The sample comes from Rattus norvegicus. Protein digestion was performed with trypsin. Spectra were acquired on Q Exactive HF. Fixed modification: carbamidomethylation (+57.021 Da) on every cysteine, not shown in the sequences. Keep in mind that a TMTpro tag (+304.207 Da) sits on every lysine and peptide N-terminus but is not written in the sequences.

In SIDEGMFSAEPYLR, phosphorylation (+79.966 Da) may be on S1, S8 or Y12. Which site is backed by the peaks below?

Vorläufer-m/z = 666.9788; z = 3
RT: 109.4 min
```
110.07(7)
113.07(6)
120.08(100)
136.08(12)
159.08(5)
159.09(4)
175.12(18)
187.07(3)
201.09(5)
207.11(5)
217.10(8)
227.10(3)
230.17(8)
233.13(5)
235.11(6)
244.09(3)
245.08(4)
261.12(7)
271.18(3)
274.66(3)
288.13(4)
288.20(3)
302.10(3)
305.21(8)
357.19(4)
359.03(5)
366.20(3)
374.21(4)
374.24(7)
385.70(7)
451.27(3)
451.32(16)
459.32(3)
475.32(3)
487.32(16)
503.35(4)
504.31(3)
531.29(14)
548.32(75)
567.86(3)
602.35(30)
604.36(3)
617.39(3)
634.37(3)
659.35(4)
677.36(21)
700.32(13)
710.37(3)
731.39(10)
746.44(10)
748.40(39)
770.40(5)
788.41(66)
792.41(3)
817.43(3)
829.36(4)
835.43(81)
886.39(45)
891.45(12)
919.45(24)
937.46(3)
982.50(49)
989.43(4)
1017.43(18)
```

The modification is on S1: S(ph)IDEGMFSAEPYLR. y7 at 835.43, b5 at 886.39 and y8 at 982.50 can be explained by S1 but not by S8. Take y4 at 548.32, y7 at 835.43 and y8 at 982.50: this evidence fits S1 and not Y12.

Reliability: 0.99
Peak annotations:
y1 175.12
y2 288.20
y3 451.27
y4 548.32
y4 2+ 274.66
y5 677.36
y6 748.40
y7 835.43
y8 982.50
b3 700.32
b4 829.36
b5 886.39
b6 1017.43
y2-NH3 271.18
y4-NH3 531.29
y5-H2O 659.35
y7-H2O 817.43
b2-H3PO4 487.32
b3-H3PO4 602.35
b4-H3PO4 731.39
b5-H3PO4 788.41
b6-H3PO4 919.45
a6 989.43
int(SA) 159.08
int(EG) 187.07
int(AE) 201.09
int(FS-CO) 207.11
int(FS-H2O) 217.10
int(EP) 227.10
int(PY-CO) 233.13
int(FS) 235.11
int(DE) 245.08
int(PY) 261.12
int(DEG) 302.10
int(PYL) 374.21
imm. F 120.08
imm. Y 136.08
whole tag 305.21